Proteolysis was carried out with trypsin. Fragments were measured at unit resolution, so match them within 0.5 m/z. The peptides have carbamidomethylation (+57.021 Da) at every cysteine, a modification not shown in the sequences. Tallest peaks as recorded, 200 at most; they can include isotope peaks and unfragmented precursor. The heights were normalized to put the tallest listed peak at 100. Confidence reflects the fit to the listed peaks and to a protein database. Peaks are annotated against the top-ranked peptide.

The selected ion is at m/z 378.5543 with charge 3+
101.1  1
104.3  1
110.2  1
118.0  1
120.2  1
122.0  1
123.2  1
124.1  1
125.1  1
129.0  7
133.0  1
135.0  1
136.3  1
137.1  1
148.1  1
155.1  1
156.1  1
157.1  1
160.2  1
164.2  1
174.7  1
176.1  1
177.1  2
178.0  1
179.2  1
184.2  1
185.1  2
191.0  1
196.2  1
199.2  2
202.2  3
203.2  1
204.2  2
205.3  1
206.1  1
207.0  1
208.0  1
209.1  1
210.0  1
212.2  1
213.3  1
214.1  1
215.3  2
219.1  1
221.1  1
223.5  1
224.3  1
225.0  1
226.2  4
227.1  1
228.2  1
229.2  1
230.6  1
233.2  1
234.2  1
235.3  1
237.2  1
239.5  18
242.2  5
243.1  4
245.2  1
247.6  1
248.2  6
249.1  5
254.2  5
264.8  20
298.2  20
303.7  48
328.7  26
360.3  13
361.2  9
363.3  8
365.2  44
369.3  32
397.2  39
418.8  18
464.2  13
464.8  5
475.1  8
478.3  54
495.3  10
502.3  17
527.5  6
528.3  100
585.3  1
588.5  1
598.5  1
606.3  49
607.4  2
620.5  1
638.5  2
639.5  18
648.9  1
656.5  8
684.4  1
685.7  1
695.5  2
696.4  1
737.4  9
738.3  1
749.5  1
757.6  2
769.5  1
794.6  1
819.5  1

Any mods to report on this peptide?
Yes. Present: a heavy SILAC label on R10.

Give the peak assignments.
m/z 185.1: y1+
m/z 199.2: y3++
m/z 239.5: b5++
m/z 264.8: y4++
m/z 298.2: y2+
m/z 303.7: b6++
m/z 328.7: y5++
m/z 360.3: b7-H2O++
m/z 365.2: b4+
m/z 369.3: b7++
m/z 397.2: y3+
m/z 418.8: b8++
m/z 478.3: b5+
m/z 528.3: y4+
m/z 606.3: b6+
m/z 607.4: b6+ 13C
m/z 656.5: y5+
m/z 737.4: b7+
m/z 738.3: b7+ 13C

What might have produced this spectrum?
{"HGGILQMVLR(+10.01)": "confident"}

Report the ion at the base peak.
The peak at m/z 528.3 is assigned to y4+, which represents the last 4 residues (MVLR), charge 1+.

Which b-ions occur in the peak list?
b4, b5, b6, b7 and b8.

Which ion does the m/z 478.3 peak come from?
You are looking at b5+ at m/z 478.3, which corresponds to the first 5 residues (HGGIL), charge 1+.

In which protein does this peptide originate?
Aconitate hydratase A (acnA, P63433), residues 887 to 896.